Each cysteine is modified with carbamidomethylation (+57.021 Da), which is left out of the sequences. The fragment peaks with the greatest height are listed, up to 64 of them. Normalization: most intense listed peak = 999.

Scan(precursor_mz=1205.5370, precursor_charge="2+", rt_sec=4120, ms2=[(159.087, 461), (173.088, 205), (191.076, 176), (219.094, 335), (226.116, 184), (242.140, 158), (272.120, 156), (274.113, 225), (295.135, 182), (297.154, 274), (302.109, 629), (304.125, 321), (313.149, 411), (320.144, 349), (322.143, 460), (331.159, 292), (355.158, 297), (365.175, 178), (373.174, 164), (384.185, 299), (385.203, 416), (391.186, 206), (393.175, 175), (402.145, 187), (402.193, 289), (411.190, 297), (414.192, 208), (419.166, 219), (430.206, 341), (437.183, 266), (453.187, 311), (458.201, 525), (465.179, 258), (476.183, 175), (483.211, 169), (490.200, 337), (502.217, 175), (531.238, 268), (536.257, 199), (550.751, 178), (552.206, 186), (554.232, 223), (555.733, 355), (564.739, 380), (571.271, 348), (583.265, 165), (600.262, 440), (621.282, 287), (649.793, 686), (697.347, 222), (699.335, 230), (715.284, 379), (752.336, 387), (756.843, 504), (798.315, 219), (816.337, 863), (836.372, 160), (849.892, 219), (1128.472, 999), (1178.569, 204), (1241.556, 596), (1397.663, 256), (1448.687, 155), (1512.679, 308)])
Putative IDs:
1. M(ox)APHFDTPSQIGVDWYSAATAE, secure
Monoisotopic mass: 2409.0583 Da
Error: +0.5 ppm
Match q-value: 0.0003
Source protein: Internal virion protein (gp36, A9J7C3)
Precursor neutral mass: 2409.059 Da
Order taken from the database: M1-H4, P8-Q10, Y16-A18, A21-E22
Labelled peaks: {"1128.472": "b10", "816.337": "b7", "649.793": "b12++", "1241.556": "b11", "458.201": "internal-GVDW", "756.843": "b14++", "600.262": "b5", "313.149": "internal-PSQ", "752.336": "b7-CH4SO", "715.284": "b6", "320.144": "y3", "219.094": "y2", "453.187": "b4", "1512.679": "b14", "331.159": "internal-SAAT", "621.282": "b11++", "531.238": "y6-H2O", "437.183": "internal-WYS", "465.179": "internal-DWY", "1397.663": "b13", "699.335": "b13++", "798.315": "b7-H2O", "849.892": "b15++", "391.186": "y4", "536.257": "b5-CH4SO", "552.206": "internal-DWYS", "393.175": "internal-YSAA", "373.174": "y4-H2O", "1448.687": "b14-CH4SO"}

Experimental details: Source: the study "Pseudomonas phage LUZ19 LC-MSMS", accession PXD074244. The sample is from Pseudomonas phage LUZ19. SDT buffer lysis (SDS, DTT, 95°C), FASP trypsin digestion; nanoLC on Acclaim PepMap C18 (100 min gradient) with Impact II QTOF, CaptiveSpray nanoBooster, data-dependent CID MS/MS. The protease used was trypsin. The mass spectrometer was impact II.